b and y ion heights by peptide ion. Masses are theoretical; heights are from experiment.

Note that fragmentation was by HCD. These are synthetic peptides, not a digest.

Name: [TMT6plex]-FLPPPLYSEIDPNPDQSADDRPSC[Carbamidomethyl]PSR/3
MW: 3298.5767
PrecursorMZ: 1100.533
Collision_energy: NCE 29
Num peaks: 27
175.119 30 y1
377.239 170 b1
430.214 170 y7²⁺
487.727 170 y8²⁺
490.323 320 b2
545.241 10 y9²⁺
587.375 30 b3
624.275 20 y11²⁺
688.305 160 y12²⁺
703.319 60 y6
794.344 30 y14²⁺
859.420 70 y7
894.565 30 b6
899.892 999 y16²⁺
974.447 50 y8
1013.948 10 y18²⁺
1057.628 30 b7
1273.703 20 b9
1357.112 40 y24²⁺
1375.602 20 y12
1386.787 10 b10
1405.638 200 y25²⁺
1462.180 30 y26²⁺
1501.814 200 b11
1798.777 60 y16
1809.962 10 b14
1924.989 10 b15

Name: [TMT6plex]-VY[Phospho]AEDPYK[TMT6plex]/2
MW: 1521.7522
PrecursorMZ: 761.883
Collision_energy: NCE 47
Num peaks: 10
329.239 999 b1
376.276 909 y1
539.339 240 y2
572.268 340 b2
636.392 739 y3
643.305 130 b3
751.419 30 y4
772.348 130 b4
887.375 270 b5
951.498 10 y6

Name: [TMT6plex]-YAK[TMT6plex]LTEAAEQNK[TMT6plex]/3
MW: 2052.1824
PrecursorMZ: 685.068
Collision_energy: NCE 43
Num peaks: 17
376.276 909 y1
393.234 559 b1
411.268 320 b3²⁺
464.271 420 b2
467.810 180 b4²⁺
490.319 559 y2
518.334 300 b5²⁺
582.855 839 b6²⁺
618.377 999 y3
653.892 200 b8²⁺
718.414 310 b9²⁺
747.420 270 y4
818.457 220 y5
821.529 250 b3
889.494 190 y6
1018.537 100 y7
1119.584 110 y8

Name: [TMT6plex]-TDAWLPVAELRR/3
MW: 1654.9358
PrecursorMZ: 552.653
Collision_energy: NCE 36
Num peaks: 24
175.119 430 y1
222.656 160 y3²⁺
287.177 10 y4²⁺
322.696 50 y5²⁺
331.220 60 y2
372.230 20 y6²⁺
420.756 709 y7²⁺
444.304 80 y3
446.245 350 b2
477.298 80 y8²⁺
517.282 819 b3
570.338 30 y9²⁺
573.347 60 y4
605.856 160 y10²⁺
644.384 190 y5
663.369 30 y11²⁺
703.361 999 b4
741.419 80 b11²⁺
743.452 100 y6
816.445 450 b5
840.505 460 y7
953.589 30 y8
1012.567 10 b7
1212.646 20 b9

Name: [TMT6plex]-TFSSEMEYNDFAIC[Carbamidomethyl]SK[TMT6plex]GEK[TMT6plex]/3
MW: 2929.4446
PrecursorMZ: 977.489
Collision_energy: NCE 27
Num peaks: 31
331.218 120 b1
376.276 240 y1
460.302 50 y4²⁺
478.286 70 b2
503.818 60 y5²⁺
505.318 50 y2
562.340 110 y3
565.318 90 b3
583.834 210 y6²⁺
640.376 150 y7²⁺
675.894 100 y8²⁺
749.429 599 y9²⁺
781.393 120 b5
806.942 40 y10²⁺
863.964 50 y11²⁺
912.433 70 b6
919.598 40 y4
945.495 999 y12²⁺
1006.630 60 y5
1010.017 40 y13²⁺
1041.476 180 b7
1075.537 110 y14²⁺
1166.660 120 y6
1183.574 80 y16²⁺
1185.063 60 b16²⁺
1204.539 50 b8
1278.095 70 b18²⁺
1279.744 50 y7
1300.624 60 y18²⁺
1318.582 50 b9
1433.609 140 b10

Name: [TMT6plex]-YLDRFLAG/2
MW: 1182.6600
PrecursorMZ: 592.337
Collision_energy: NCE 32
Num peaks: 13
147.076 310 y2
260.160 100 y3
389.226 789 b4²⁺
393.234 340 b1
462.761 380 b5²⁺
506.318 240 b2
519.303 470 b6²⁺
554.821 619 b7²⁺
563.330 999 y5
621.345 949 b3
678.357 120 y6
777.446 20 b4
791.441 290 y7

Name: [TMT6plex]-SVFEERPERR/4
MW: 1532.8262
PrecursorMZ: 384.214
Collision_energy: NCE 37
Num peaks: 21
166.114 120 y2²⁺
175.119 579 y1
238.477 60 y5³⁺
279.161 250 y4²⁺
281.491 240 y6³⁺
317.202 999 b1
331.220 50 y2
357.212 30 y5²⁺
373.528 40 y8³⁺
416.271 679 b2
421.733 80 y6²⁺
486.254 120 y7²⁺
489.266 20 b6²⁺
557.315 80 y4
559.789 160 y8²⁺
563.339 170 b3
602.314 20 b8²⁺
609.323 30 y9²⁺
680.365 10 b9²⁺
692.382 100 b4
821.424 20 b5